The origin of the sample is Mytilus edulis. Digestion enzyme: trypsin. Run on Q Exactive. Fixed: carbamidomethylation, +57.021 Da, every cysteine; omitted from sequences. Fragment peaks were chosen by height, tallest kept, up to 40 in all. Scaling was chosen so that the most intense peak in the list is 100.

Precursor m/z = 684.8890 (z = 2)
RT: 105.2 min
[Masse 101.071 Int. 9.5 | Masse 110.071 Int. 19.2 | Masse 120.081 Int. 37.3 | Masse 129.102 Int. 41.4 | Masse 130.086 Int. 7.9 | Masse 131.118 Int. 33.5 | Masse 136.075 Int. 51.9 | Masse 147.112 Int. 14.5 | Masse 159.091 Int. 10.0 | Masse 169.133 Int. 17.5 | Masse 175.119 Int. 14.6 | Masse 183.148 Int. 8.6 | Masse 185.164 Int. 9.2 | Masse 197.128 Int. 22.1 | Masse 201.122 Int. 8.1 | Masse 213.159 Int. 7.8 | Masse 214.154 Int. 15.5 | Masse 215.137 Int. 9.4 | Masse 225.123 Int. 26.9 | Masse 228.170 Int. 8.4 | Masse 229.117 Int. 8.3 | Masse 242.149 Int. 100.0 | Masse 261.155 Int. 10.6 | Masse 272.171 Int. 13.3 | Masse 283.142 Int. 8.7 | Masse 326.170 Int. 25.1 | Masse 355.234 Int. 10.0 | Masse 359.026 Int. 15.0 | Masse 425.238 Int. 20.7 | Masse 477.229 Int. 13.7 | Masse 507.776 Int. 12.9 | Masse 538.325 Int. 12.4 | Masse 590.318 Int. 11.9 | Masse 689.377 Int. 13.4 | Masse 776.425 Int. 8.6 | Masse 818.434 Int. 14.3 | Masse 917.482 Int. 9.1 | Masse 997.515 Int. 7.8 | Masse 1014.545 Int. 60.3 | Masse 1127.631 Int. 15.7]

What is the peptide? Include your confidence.
LQLPVEVLTDNK - very high

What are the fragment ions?
101.071 → immonium Q
129.102 → y1-H2O
130.086 → y1-NH3
147.112 → y1
169.133 → int PV-CO
185.164 → int VL-CO
197.128 → int PV
201.122 → int VE-CO
213.159 → int VL
214.154 → a2
215.137 → int LT
225.123 → b2-NH3
229.117 → int VE
242.149 → b2
261.155 → y2
326.170 → int PVE
355.234 → b3
425.238 → int PVEV
477.229 → y4
507.776 → y9²⁺
538.325 → int PVEVL
590.318 → y5
689.377 → y6
917.482 → y8
997.515 → y9-NH3
1014.545 → y9
1127.631 → y10

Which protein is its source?
Translation initiation factor eIF2B subunit epsilon (MEDL_52497, A0A8S3UD91), residues 198 to 209.

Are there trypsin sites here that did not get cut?
No site was missed.

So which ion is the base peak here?
m/z 242.149 corresponds to b2, i.e. the first 2 residues (LQ), charge 1+.